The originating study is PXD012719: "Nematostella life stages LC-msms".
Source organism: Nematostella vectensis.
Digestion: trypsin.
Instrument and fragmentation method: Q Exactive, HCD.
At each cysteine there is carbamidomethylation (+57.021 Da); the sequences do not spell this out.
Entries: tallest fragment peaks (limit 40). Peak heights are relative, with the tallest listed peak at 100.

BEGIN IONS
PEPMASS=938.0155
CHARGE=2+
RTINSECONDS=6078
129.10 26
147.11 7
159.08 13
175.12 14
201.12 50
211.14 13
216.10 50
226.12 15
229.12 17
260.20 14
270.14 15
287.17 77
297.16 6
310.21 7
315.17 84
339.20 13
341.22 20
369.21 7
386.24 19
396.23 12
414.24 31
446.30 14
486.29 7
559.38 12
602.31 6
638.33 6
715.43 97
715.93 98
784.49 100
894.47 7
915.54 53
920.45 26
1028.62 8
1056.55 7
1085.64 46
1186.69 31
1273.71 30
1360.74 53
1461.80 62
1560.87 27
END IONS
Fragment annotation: 147.11 -> y_1 +K | 260.20 -> y_2 +I | 446.30 -> y_4 +SV | 559.38 -> y_5 +L | 784.49 -> y_7 +PQ | 915.54 -> y_8 +M | 1028.62 -> y_9 +I | 1085.64 -> y_10 +G | 1186.69 -> y_11 +T | 1273.71 -> y_12 +S | 1360.74 -> y_13 +S | 1461.80 -> y_14 +T | 1560.87 -> y_15 +V | 159.08 -> b_2 +TG | 216.10 -> b_3 +G | 315.17 -> b_4 +V | 414.24 -> b_5 +V | 602.31 -> b_7 +TS | 129.10 -> y_1-H2O | 297.16 -> b_4-H2O | 396.23 -> b_5-H2O | 287.17 -> a_4 | 386.24 -> a_5 | 201.12 -> int. VT | 226.12 -> int. PQ | 339.20 -> int. PQL
Ranking:
1) TGGVVTSSTGIMPQLSVIK (prob. 99%)
Modifications: none
Theoretical neutral mass: 1874.0183 Da
Precursor mass error: -1.0 ppm
Intensity explained: 72%
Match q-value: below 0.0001
From protein: DNA replication licensing factor MCM2 (NEMVEDRAFT_v1g191344, A7SMI2)
Location: 232-250
Taxon: Nematostella vectensis
Precursor neutral mass: 1874.016 Da